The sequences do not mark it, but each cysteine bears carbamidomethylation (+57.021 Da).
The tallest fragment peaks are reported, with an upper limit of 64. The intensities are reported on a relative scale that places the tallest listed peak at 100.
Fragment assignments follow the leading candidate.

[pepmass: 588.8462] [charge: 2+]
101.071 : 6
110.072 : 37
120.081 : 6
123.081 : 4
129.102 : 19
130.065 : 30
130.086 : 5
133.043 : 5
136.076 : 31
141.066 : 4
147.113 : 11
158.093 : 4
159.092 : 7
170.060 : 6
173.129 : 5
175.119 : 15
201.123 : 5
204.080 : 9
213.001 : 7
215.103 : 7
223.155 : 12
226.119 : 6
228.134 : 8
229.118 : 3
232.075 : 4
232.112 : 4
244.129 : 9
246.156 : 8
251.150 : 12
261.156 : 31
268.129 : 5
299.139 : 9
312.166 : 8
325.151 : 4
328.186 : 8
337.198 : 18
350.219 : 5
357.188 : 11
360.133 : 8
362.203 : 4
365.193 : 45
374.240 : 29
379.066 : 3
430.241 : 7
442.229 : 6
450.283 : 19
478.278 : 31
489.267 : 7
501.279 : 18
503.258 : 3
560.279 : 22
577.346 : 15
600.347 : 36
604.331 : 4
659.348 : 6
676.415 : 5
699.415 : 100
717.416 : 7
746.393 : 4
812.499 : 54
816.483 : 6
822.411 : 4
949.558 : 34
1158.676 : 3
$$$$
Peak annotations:
175.119 y1
430.241 y4
501.279 y5
600.347 y6
699.415 y7
812.499 y8
949.558 y9
228.134 b3
365.193 b4
478.278 b5
577.346 b6
676.415 b7
158.093 y1-NH3
312.166 y3-NH3
101.071 a2
337.198 a4
450.283 a5
223.155 internal HI-CO
251.150 internal HI
350.219 internal VHI
110.072 H immonium
Top hit: AGVHIVVATPGR
Confidence: high
Formula: C52H89N17O14; Theoretical neutral mass: 1175.6775 Da; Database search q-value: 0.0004; Precursor neutral mass: 1175.678 Da; Stretches of unproven order: A1-V3, T9-G11

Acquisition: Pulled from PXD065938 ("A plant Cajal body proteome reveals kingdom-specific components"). This one is from Nicotiana benthamiana. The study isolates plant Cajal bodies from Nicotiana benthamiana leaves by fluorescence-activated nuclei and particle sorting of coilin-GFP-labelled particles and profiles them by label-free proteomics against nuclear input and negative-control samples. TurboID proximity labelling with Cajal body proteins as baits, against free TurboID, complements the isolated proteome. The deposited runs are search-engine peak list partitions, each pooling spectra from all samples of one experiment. The sample: material: leaf; extract: streptavidin-enriched biotinylated proteins; treatment: biotin labelling; method: Q Exactive HF, top7; pooled peak list. Protease for the digest: trypsin. Peaks come from MaxQuant's processed lists, in which most multiply charged fragments are given as 1+.